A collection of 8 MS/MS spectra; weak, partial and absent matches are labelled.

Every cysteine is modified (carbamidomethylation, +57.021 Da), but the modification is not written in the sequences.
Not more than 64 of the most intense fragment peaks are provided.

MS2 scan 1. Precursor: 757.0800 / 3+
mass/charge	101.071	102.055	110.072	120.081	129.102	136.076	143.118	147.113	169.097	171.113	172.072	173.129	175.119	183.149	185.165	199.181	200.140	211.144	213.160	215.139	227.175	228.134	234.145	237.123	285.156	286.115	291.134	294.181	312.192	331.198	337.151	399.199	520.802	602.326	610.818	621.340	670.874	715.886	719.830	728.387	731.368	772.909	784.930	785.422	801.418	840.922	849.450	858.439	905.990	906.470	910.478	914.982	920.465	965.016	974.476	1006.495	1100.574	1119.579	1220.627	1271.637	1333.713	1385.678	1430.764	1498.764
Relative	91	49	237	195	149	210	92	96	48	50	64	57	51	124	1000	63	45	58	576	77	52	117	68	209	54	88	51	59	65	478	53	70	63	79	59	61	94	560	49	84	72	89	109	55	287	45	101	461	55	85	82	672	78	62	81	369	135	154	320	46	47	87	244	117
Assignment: [Carbamyl]-GKLVINGNPITIFQERDPSK 0.98
Formula: C100H165N29O31 | Intensity explained: 73% | Order not fixed by the main ion series: G1-V4, F13-Q14, R16-D17
Fragment matches: imm Q = 101.071; imm E = 102.055; imm F = 120.081; y1-H2O = 129.102; y1 = 147.113; int(NG) = 172.072; int(PI-CO) = 183.149; int(LV-CO) = 185.165; int(IN-CO) = 200.140; int(PI) = 211.144; int(LV) = 213.160; int(IT) = 215.139; int(IN) = 228.134; y2 = 234.145; int(ING) = 285.156; int(NGN) = 286.115; int(PIT-H2O) = 294.181; int(PIT) = 312.192; y3 = 331.198; int(INGN) = 399.199; y5 = 602.326; y10^2 = 610.818; y12^2 = 715.886; y6 = 731.368; y13^2 = 772.909; y14^2 = 801.418; y15^2 = 858.439; y16-NH3^2 = 906.470; y16^2 = 914.982; y8 = 1006.495; y9 = 1119.579; y10 = 1220.627; y11 = 1333.713; y12 = 1430.764

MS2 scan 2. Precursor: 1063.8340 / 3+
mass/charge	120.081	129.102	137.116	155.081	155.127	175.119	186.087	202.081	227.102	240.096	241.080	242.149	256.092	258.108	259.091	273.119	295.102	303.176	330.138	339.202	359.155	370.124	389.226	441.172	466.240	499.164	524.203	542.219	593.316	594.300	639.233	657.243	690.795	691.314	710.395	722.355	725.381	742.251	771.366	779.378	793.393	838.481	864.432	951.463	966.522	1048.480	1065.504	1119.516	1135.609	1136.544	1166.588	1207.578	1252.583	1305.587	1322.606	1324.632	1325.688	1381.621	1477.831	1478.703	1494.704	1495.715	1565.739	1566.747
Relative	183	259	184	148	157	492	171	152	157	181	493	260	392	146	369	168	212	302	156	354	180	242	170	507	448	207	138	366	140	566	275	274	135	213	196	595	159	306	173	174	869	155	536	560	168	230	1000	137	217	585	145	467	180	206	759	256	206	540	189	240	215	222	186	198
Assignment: [Acetyl]-QSGQTDPLQKEELQSGVDAANSAAQQYQR 0.90
Formula: C131H209N41O52 | Intensity explained: 58% | Order not fixed by the main ion series: Q1-S2, G3-Q14, G16-V17
Fragment matches: y1 = 175.119; int(GQ) = 186.087; int(NS) = 202.081; b2-H2O = 240.096; b2-NH3 = 241.080; int(LQ) = 242.149; b2 = 258.108; int(EE) = 259.091; int(SGQ) = 273.119; y2 = 303.176; int(PLQ) = 339.202; int(SGVD) = 359.155; y3 = 466.240; y4 = 594.300; y5 = 722.355; int(PLQKEE) = 725.381; y6 = 793.393; y7 = 864.432; y8 = 951.463; y9-NH3 = 1048.480; y9 = 1065.504; y10-NH3 = 1119.516; y10 = 1136.544; y11 = 1207.578; y12-NH3 = 1305.587; y12 = 1322.606; y14 = 1478.703; y15 = 1565.739; y15 isotope = 1566.747

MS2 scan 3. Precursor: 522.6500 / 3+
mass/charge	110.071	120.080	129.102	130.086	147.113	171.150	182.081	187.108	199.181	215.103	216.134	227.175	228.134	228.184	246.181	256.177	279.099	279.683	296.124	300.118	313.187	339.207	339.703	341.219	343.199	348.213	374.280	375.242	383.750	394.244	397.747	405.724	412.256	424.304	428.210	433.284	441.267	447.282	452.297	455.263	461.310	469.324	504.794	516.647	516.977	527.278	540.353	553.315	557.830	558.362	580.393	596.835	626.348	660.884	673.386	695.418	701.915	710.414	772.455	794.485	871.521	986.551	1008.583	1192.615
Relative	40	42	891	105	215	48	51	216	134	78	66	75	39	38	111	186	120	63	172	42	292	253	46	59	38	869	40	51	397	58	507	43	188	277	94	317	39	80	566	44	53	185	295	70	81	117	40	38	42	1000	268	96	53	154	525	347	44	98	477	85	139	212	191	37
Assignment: RVPVKDVVDPSKVK 0.99
Formula: C70H124N20O20 | Intensity explained: 81% | Order not fixed by the main ion series: R1-V2, P3-V4
Fragment matches: b2-NH3^2 = 120.080; y1-H2O = 129.102; y1-NH3 = 130.086; y1 = 147.113; int(DV-CO) = 187.108; int(DV) = 215.103; int(SK) = 216.134; a2 = 228.184; y2 = 246.181; b2 = 256.177; y5^2 = 279.683; int(DPS) = 300.118; int(PSK) = 313.187; b6-H2O^2 = 339.207; b6-NH3^2 = 339.703; int(VKD) = 343.199; b6^2 = 348.213; y3 = 374.280; b7^2 = 397.747; int(PSKV) = 412.256; a4 = 424.304; int(DPSK) = 428.210; b8^2 = 447.282; b4 = 452.297; y4 = 461.310; b9^2 = 504.794; precursor-H2O^3 = 516.647; precursor-NH3^3 = 516.977; y5-H2O = 540.353; y10^2 = 557.830; y5 = 558.362; b5 = 580.393; b11^2 = 596.835; b12^2 = 660.884; y6 = 673.386; b6 = 695.418; b13^2 = 710.414; y7 = 772.455; b7 = 794.485; y8 = 871.521; y9 = 986.551; b9 = 1008.583

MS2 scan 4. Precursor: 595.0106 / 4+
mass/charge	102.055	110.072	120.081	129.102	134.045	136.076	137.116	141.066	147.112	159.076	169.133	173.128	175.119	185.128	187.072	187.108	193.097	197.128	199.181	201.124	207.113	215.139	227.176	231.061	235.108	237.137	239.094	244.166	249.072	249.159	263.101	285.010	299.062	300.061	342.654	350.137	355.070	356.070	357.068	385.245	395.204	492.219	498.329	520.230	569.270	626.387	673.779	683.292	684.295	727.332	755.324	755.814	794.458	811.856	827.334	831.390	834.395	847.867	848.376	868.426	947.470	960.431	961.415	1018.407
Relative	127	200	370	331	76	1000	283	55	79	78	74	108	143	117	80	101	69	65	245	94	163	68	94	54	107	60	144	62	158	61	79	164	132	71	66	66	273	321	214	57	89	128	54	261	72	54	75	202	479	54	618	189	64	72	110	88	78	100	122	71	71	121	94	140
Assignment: PRDAEDAIYGRN[Deamidated]GYDYGQCR 0.90
Formula: C99H145N31O36S | Intensity explained: 40% | Order not fixed by the main ion series: P1-E5, G10-N12, G13-D15, G17-C19
Fragment matches: imm E = 102.055; imm Y = 136.076; y1 = 175.119; b2-NH3 = 237.137; b6^2 = 342.654; int(YGRN[Deamidated]) = 492.219; y4 = 520.230; b5 = 569.270; y11^2 = 673.779; y5 = 683.292; b6 = 684.295; a7 = 727.332; b7 = 755.324; y13^2 = 811.856; b15^2 = 847.867; b15^2 isotope = 848.376; b8 = 868.426; y8 = 1018.407

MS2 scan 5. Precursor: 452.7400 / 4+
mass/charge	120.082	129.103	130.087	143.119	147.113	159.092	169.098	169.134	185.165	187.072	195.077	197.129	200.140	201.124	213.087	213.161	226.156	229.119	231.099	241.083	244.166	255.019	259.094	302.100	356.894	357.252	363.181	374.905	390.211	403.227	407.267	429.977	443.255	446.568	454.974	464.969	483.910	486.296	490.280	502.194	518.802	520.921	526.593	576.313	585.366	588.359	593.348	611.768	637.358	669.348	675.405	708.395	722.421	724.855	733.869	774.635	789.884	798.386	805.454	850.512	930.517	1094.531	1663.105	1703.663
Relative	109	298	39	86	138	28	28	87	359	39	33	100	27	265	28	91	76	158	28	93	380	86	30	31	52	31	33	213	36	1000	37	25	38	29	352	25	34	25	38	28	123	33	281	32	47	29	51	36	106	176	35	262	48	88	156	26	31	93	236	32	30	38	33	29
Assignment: IVEEGEDWKHVEIPK 0.90
Formula: C82H126N20O26 | Intensity explained: 34% | Order not fixed by the main ion series: I1-V2, G5-E6
Fragment matches: y1-H2O = 129.103; y1-NH3 = 130.087; y1 = 147.113; imm W = 159.092; a2 = 185.165; b2 = 213.161; y2-H2O = 226.156; y2 = 244.166; int(GED) = 302.100; y3 = 357.252; y11^3 = 446.568; y4 = 486.296; y8^2 = 518.802; y9^2 = 576.313; y5 = 585.366; y11^2 = 669.348; y6 = 722.421; y12^2 = 733.869; y13-NH3^2 = 789.884; y13^2 = 798.386; y7 = 850.512

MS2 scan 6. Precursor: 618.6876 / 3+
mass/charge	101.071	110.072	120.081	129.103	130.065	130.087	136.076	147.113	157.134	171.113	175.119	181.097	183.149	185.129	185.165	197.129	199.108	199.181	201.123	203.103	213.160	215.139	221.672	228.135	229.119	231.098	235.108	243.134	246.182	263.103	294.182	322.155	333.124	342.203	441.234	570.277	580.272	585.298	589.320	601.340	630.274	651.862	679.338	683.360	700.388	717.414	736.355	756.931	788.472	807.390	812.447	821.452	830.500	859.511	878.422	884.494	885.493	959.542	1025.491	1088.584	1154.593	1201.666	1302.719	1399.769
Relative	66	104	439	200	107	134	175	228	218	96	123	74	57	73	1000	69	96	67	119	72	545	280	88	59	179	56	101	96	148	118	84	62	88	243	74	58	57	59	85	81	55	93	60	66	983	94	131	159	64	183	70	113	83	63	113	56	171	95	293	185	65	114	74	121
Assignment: IVELPTLEELKVDEVK 0.99
Formula: C84H144N18O28 | Intensity explained: 63% | Order not fixed by the main ion series: I1-V2, V12-E14
Fragment matches: y1-H2O = 129.103; y1-NH3 = 130.087; y1 = 147.113; int(PT-CO) = 171.113; int(PT-H2O) = 181.097; a2 = 185.165; int(TL-H2O) = 197.129; int(PT) = 199.108; int(VE-CO) = 201.123; b2 = 213.160; int(TL) = 215.139; int(VE) = 229.119; int(EL) = 243.134; y2 = 246.182; b3 = 342.203; int(ELPT) = 441.234; int(PTLEE) = 570.277; y5 = 589.320; y10^2 = 601.340; y11^2 = 651.862; int(PTLEEL) = 683.360; y12^2 = 700.388; y6 = 717.414; y13^2 = 756.931; y14-H2O^2 = 812.447; y14^2 = 821.452; y7 = 830.500; y8 = 959.542; y9 = 1088.584; y10 = 1201.666; y11 = 1302.719; y12 = 1399.769

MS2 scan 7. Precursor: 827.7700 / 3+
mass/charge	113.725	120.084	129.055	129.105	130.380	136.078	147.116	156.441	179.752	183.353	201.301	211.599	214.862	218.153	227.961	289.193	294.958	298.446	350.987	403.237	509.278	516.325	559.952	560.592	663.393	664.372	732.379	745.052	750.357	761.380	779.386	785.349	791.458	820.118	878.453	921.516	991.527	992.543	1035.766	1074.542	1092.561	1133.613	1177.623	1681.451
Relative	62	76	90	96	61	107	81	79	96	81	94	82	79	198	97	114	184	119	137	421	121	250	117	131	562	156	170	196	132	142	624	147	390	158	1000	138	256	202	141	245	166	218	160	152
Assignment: VRLGEHNIEVLEGNEQFINAAK at M+1 0.15 or VRLGEHN[Deamidated]IEVLEGNEQFINAAK 0.15 or VRLGEHNIEVLEGN[Deamidated]EQFINAAK 0.10 or VRLGEHNIEVLEGNEQ[Deamidated]FINAAK 0.10 or something else 0.50
Fragment matches for the leading candidate: y2 = 218.153; y4 = 403.237; y6 = 663.393; y10-NH3 = 1074.542

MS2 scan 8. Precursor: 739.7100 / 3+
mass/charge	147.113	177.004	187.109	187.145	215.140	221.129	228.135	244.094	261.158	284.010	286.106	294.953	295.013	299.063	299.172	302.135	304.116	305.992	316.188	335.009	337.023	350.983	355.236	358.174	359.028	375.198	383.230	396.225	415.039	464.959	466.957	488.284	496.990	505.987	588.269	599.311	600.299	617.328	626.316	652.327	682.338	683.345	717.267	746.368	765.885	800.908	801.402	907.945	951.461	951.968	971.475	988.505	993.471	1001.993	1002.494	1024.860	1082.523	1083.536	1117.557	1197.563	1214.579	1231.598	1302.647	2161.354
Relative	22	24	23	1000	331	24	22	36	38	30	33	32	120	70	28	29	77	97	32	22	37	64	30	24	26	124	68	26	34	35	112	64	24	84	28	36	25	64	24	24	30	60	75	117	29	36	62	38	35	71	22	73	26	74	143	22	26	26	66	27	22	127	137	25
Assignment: TLTSDVANLAN[Deamidated]EKEELNNKL 0.50 or TLTSDVANLANEKEELNN[Deamidated]KL 0.20 or TLTSDVANLANEKEELN[Deamidated]NKL 0.20
Fragment matches for the leading candidate: a2 = 187.145; b2 = 215.140; int(NL) = 228.135; int(ANL) = 299.172; int(SDV) = 302.135; b3 = 316.188; y4 = 488.284; b6-H2O = 599.311; y14^2 = 800.908; y16^2 = 907.945; y17^2 = 951.461; y17^2 isotope = 951.968; y18-NH3^2 = 993.471; y18^2 = 1001.993; y18^2 isotope = 1002.494; b11-H2O = 1083.536; y10-NH3 = 1214.579; y10 = 1231.598; y11 = 1302.647

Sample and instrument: organism=Homo sapiens. Precursor fragmentation: HCD.